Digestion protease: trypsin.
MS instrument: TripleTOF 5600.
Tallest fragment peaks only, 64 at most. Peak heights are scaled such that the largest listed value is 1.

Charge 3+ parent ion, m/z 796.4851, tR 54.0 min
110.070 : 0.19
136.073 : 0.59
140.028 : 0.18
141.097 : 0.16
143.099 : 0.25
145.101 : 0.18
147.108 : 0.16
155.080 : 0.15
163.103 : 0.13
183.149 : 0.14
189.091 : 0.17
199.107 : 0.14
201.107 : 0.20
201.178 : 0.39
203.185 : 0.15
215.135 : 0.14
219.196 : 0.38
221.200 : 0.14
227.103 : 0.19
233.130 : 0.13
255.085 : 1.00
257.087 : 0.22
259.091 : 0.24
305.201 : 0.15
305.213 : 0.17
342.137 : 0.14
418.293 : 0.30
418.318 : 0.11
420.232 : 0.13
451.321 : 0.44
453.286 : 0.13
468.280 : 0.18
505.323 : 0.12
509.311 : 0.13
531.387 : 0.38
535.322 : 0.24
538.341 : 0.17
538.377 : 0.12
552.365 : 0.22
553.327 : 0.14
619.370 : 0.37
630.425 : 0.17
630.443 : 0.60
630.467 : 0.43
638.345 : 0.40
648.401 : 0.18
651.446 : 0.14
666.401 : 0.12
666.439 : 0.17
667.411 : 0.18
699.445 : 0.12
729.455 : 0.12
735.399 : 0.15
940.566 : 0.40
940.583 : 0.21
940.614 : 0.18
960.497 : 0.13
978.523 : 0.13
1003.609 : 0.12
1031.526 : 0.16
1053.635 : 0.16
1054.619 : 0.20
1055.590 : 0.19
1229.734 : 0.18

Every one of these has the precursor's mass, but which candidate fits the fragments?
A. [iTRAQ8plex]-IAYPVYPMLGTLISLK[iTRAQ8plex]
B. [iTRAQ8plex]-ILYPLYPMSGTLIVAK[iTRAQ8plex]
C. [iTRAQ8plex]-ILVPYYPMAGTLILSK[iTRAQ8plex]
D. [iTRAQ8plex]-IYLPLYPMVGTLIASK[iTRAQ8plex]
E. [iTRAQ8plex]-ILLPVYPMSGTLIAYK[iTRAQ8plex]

Best fit: C
The b and y ion matches total 3 for A, 3 for B, 8 for C, 4 for D and 4 for E.

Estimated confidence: very high, 99%
Fragment annotation: immonium Y (136.073) | tag ion (305.213) | b1 (418.293) | y1 (451.321) | b2 (531.387) | y2 (538.341) | y9++ (619.370) | b3 (630.443) | y3 (651.446) | b6 (1053.635)